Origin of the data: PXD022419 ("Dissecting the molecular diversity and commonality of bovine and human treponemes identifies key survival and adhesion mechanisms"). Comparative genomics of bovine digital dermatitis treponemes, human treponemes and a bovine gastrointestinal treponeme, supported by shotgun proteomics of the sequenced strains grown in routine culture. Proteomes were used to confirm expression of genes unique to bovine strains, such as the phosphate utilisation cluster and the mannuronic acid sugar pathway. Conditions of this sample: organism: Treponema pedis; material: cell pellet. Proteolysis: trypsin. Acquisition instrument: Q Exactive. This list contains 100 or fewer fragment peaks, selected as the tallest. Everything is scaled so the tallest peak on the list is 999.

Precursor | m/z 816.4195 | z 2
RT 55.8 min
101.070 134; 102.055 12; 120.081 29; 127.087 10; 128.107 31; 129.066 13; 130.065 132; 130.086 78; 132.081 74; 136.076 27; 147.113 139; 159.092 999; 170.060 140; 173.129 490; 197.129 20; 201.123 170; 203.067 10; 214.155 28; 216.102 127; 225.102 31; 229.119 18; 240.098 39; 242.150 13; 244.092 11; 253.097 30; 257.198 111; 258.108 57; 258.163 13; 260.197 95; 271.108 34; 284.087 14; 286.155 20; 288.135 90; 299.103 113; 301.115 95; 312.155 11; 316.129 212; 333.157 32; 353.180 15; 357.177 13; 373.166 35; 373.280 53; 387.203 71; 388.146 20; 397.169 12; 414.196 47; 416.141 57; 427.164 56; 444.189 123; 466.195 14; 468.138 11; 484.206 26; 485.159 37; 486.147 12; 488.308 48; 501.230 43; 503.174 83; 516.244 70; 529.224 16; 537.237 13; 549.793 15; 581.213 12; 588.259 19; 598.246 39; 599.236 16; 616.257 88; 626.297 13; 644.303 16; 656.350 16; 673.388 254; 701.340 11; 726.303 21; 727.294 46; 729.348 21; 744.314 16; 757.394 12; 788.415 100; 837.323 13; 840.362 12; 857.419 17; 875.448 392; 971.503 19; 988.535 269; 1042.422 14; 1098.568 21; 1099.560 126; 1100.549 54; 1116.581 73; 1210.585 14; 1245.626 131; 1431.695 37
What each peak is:
ion	m/z
y1	147.113
y2	260.197
y3	373.280
y4	488.308
y6	673.388
y7	788.415
y8	875.448
y9	988.535
y10	1116.581
y11	1245.626
b2	201.123
b3	387.203
b4	516.244
b5	644.303
b6	757.394
y1-NH3	130.086
y9-NH3	971.503
y10-NH3	1099.560
y10-H2O²⁺	549.793
b5-H2O	626.297
a2	173.129
internal SD	203.067
internal QL-CO	214.155
internal DI	229.119
internal EQ-H2O	240.098
internal QL	242.150
internal QD	244.092
internal EQ	258.108
internal VW	286.155
internal WE-CO	288.135
internal DGQ	301.115
internal WE	316.129
internal QDI	357.177
internal SDGQ	388.146
internal GQDI	414.196
internal DGQD	416.141
internal WEQ	444.189
immonium Q	101.070
immonium E	102.055
immonium W	159.092
Call: TVWEQLSDGQDIIK
Confidence: high, 99%
Modifications: none | Elemental formula: C72H114N18O25 | Calculated monoisotopic mass: 1630.8203 Da | Intensity explained: 71% | Cleavages seen: 11 of 13 | Protein: Energy-dependent translational throttle protein EttA (ettA, S5ZVB3) | Order not shown by the fragments: T1-V2, G9-Q10